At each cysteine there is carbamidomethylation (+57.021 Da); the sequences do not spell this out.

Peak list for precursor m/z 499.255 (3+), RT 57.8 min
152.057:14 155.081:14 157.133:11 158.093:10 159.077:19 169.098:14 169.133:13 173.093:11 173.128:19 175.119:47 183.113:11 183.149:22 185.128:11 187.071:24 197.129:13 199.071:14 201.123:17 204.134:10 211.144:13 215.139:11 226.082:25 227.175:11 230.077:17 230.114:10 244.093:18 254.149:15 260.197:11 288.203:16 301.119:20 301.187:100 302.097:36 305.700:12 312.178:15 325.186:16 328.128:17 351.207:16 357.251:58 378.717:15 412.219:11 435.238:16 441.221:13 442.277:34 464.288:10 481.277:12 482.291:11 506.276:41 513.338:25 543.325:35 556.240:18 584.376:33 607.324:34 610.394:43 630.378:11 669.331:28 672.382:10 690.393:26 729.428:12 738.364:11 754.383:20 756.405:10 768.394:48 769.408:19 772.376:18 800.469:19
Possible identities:
  GGSLDNAIVLDEHR [probable, 90%]
Modified residues: none; Chemical formula: C62H102N20O23; Calculated mass: 1494.7427 Da; From protein: UDP-3-O-acyl-N-acetylglucosamine deacetylase (lpxC, Q1LIN3); Location: 208-221; Protein's organism: Cupriavidus metallidurans; Precursor neutral mass: 1494.743 Da; Order taken from the database: G1-I8
Peak assignments:
152.057 14 ?
155.081 14 ?
157.133 11 ?
158.093 10 y1-NH3
159.077 19 ?
169.098 14 ?
169.133 13 ?
173.093 11 ?
173.128 19 ?
175.119 47 y1
183.113 11 ?
183.149 22 ?
185.128 11 ?
187.071 24 ?
197.129 13 ?
199.071 14 ?
201.123 17 ?
204.134 10 ?
211.144 13 ?
215.139 11 ?
226.082 25 ?
227.175 11 ?
230.077 17 ?
230.114 10 ?
244.093 18 ?
254.149 15 ?
260.197 11 ?
288.203 16 ?
301.119 20 ?
301.187 100 ?
302.097 36 ?
305.700 12 ?
312.178 15 y2
325.186 16 ?
328.128 17 ?
351.207 16 ?
357.251 58 ?
378.717 15 ?
412.219 11 ?
435.238 16 ?
441.221 13 y3
442.277 34 ?
464.288 10 ?
481.277 12 ?
482.291 11 ?
506.276 41 ?
513.338 25 ?
543.325 35 ?
556.240 18 y4
584.376 33 ?
607.324 34 ?
610.394 43 ?
630.378 11 ?
669.331 28 y5
672.382 10 ?
690.393 26 ?
729.428 12 ?
738.364 11 ?
754.383 20 ?
756.405 10 ?
768.394 48 y6
769.408 19 ?
772.376 18 ?
800.469 19 ?

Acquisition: Source organism: Cupriavidus metallidurans CH34. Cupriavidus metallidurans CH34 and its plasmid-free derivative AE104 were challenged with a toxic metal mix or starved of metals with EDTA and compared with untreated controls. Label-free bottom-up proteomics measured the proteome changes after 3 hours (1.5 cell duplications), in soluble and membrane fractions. The digestion used trypsin. Acquired on Orbitrap Exploris 480 with HCD.